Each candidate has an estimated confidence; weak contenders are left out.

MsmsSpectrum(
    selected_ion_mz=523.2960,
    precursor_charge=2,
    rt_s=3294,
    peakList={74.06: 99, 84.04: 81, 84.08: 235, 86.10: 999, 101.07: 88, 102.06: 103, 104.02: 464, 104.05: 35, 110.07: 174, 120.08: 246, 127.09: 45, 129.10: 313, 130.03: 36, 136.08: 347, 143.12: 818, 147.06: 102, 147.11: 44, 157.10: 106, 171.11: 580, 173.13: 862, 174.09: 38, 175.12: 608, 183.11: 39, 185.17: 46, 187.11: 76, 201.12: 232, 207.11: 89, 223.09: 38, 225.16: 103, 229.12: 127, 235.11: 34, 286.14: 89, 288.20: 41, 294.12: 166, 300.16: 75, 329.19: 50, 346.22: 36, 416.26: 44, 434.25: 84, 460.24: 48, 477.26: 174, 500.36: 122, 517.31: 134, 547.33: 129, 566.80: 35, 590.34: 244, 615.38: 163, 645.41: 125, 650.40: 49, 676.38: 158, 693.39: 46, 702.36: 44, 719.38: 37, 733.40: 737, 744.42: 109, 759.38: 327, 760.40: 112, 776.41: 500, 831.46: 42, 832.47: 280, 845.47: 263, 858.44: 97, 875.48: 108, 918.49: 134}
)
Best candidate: SLTEDIVIR
How sure: secure
Molecular formula: C45H80N12O16; Calculated monoisotopic mass: 1044.5815 Da; Bond coverage: 6 of 8; Species: Dreissena polymorpha; Neutral mass: 1044.577 Da; Residues the ladder does not order: S1-L2, I6-V7
Assigned peaks: 175.12 [y1], 288.20 [y2], 500.36 [y4], 615.38 [y5], 744.42 [y6], 845.47 [y7], 201.12 [b2], 183.11 [b2-H2O], 173.13 [a2], 74.06 [T immonium], 84.04 [E-H2O immonium], 86.10 [L/I immonium], 102.06 [E immonium]

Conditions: The sample was obtained from Dreissena polymorpha. Proteins were subjected to digestion with trypsin. MS instrument: Q Exactive HF.